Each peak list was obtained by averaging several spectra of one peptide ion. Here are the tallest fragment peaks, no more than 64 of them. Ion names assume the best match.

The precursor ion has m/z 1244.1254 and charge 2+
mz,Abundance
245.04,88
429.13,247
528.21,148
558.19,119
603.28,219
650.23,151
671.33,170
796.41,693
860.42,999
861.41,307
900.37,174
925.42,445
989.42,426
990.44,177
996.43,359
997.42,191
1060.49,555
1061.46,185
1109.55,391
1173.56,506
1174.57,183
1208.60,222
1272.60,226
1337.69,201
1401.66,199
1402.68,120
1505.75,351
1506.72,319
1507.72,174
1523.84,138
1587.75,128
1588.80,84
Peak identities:
429.13	b(4)
650.23	y(5)
671.33	b(6)
860.42	y(7)
861.41	y(7) iso1
900.37	b(8)
989.42	y(8)
990.44	y(8) iso1
1060.49	y(9)
1061.46	y(9) iso1
1173.56	y(10)
1174.57	y(10) iso1
1272.60	y(11)
1401.66	y(12)
1402.68	y(12) iso1
1587.75	y(13)
1588.80	y(13) iso1
Candidate peptides:
1. LAEDLEQTWEVLAEPIQTVM(ox)R	0.99
Modified residues: oxidation on M20; Elemental formula: C109H175N27O37S; Theoretical neutral mass: 2486.2363 Da; Explained intensity: 54%; Bond coverage: 10 of 20; Order taken from the database: L1-D4, L5-E6, Q7-T8, P15-I16, Q17-R21

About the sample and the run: Species: Zea mays. Peptide fragmentation: HCD. Fragment m/z values are accurate only to about 0.5.